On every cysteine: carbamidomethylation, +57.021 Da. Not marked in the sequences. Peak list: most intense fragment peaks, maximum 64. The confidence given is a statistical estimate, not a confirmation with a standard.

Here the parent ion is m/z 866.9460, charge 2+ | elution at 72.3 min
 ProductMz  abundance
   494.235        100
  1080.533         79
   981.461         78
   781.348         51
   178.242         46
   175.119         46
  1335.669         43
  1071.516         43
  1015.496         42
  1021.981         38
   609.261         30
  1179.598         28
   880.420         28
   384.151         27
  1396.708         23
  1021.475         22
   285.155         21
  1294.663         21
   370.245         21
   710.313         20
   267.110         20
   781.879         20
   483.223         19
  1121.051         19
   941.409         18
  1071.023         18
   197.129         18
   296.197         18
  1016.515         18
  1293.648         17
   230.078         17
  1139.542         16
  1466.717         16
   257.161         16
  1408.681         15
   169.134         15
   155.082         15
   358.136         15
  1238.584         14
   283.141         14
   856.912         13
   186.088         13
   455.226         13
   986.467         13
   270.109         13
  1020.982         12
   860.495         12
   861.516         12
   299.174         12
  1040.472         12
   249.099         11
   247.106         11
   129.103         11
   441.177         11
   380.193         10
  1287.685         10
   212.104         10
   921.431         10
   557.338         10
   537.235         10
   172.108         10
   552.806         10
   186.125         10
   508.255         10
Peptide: EHLQTLFGPGYELTK 35%; or M[Oxidation]TQDFRPVAGGITAPR 10%
Different peptides fit this precursor.
Measured neutral mass: 1731.877 Da
Identified fragments (best match): 267.110 b2, 380.193 b3, 508.255 b4, 1080.533 b10, 129.103 y1-H2O, 1335.669 y12-H2O, 249.099 b2-H2O, 455.226 b8-NH3 2+

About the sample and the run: This one is from Moorella thermoacetica ATCC 39073. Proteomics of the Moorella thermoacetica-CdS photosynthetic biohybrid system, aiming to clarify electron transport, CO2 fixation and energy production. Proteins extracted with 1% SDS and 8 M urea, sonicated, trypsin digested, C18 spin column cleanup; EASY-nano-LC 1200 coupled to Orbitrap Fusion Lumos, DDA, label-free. Conditions of this sample: strain: ATCC 39073. Cleaved with trypsin. Note that the data were acquired on Orbitrap Fusion Lumos with HCD fragmentation.